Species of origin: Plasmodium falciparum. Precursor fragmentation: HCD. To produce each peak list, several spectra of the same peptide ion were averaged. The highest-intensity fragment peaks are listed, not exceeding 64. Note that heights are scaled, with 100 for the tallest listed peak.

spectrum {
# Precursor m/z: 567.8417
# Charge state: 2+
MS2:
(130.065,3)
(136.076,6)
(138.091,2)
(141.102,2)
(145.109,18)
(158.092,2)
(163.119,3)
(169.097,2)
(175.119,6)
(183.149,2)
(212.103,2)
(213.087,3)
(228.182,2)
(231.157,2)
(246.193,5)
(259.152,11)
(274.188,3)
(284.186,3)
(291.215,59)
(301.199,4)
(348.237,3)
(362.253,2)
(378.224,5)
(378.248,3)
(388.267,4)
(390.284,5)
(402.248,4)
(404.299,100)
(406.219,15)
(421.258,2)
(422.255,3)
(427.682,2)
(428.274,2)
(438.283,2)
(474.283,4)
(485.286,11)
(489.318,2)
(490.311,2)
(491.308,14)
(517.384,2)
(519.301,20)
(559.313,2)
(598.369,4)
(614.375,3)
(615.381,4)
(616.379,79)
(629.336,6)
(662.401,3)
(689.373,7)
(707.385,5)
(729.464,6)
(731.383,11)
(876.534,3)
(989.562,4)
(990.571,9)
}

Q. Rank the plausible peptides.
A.
1. (+144.10)-NFLPDIK(+144.10)	99%

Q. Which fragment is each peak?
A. 291.215 is y1, 404.299 is y2, 729.464 is y5, 876.534 is y6, 259.152 is b1, 406.219 is b2, 519.301 is b3, 731.383 is b5, 274.188 is y1-17, 598.369 is y4-18, 231.157 is a1, 378.224 is a2, 491.308 is a3, 213.087 is int. PD, 145.109 is tag ion

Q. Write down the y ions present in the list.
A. y1, y2, y5 and y6.

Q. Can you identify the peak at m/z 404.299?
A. The identity of the m/z 404.299 peak is y2: the last 2 residues (IK), charge 1+.

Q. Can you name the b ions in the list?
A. b1, b2, b3 and b5.